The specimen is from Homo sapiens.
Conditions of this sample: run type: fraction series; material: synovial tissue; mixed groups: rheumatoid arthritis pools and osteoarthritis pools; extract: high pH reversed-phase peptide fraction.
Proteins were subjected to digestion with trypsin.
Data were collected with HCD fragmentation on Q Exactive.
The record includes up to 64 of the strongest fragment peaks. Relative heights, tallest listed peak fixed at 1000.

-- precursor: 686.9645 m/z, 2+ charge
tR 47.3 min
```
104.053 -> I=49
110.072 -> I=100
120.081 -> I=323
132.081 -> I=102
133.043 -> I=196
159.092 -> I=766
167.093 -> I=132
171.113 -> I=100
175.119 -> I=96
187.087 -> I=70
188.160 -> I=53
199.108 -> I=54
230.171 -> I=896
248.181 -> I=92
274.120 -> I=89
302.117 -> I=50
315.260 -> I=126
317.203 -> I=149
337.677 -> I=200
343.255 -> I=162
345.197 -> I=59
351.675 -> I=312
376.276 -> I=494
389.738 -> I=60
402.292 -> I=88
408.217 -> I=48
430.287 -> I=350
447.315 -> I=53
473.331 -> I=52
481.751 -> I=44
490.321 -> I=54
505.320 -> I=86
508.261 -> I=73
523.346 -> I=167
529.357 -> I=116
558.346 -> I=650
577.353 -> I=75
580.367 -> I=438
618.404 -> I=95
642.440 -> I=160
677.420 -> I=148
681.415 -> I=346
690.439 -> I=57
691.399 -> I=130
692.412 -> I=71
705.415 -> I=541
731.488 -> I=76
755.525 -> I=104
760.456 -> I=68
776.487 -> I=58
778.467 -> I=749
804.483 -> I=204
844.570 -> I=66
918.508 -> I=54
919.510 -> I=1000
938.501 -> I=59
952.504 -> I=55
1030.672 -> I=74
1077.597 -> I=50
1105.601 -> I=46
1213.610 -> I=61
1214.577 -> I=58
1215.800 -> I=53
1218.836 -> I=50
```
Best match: (+229.16)-LSVLLLEK(+229.16) (prob. 0.99)
Mods: a TMT 6/10/11-plex tag on the N-terminus and a TMT 6/10/11-plex tag on K8
Precursor mass error: +2.7 ppm
Backbone bonds with an ion: 7 of 7
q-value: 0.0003
From protein: Triokinase/FMN cyclase (TKFC, Q3LXA3)
Measured neutral mass: 1371.914 Da
Residues whose order the peaks leave open: none
Annotated peaks: 230.171: cleaved tag; 376.276: y1; 430.287: b2; 343.255: b1; 642.440: b4; 315.260: a1; 529.357: b3; 755.525: b5; 618.404: y3; 402.292: a2; 505.320: y2; 731.488: y4; 1030.672: y7; 844.570: y5
Looks chimeric with: (+229.16)-TIQFVDWC(+57.02)PTGFK(+229.16), charge 3, m/z 686.37; its peaks: 523.346: y2; 580.367: y3; 681.415: y4; 778.467: y5; 938.501: y6